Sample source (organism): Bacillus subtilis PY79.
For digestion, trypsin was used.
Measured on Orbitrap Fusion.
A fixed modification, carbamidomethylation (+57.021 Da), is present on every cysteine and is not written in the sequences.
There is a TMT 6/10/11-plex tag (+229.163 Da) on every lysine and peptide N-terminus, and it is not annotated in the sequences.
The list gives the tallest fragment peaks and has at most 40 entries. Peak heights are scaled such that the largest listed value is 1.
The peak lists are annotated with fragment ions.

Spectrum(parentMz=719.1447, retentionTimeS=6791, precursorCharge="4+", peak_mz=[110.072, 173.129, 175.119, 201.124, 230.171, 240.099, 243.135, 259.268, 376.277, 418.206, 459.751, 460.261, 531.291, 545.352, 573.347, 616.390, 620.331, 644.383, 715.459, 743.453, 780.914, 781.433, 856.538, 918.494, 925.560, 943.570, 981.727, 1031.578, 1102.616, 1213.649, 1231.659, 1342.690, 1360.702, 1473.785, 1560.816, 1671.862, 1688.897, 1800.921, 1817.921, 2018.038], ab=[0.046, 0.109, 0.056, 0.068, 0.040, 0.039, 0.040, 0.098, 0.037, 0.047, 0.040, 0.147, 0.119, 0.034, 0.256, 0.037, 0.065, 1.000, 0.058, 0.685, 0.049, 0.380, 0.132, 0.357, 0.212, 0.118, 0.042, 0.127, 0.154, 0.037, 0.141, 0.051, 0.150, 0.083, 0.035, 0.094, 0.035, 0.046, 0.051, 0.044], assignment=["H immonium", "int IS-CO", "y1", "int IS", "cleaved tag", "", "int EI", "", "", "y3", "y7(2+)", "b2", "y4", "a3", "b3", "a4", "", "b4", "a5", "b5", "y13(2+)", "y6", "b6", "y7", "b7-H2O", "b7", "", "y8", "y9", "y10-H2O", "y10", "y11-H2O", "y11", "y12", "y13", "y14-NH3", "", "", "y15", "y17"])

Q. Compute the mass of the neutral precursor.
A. In daltons, 2872.550, from (m/z − 1.00728) × 4.

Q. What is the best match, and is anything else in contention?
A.
1. TEIAVISLEQSLEEAIHHIINER, 0.98

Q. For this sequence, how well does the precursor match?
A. The calculated value is m/z 719.1447, and the resulting error is 0.0 ppm.

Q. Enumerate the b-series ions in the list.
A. b2, b3, b4, b5, b6 and b7.

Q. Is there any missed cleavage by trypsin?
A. Missed sites: 0.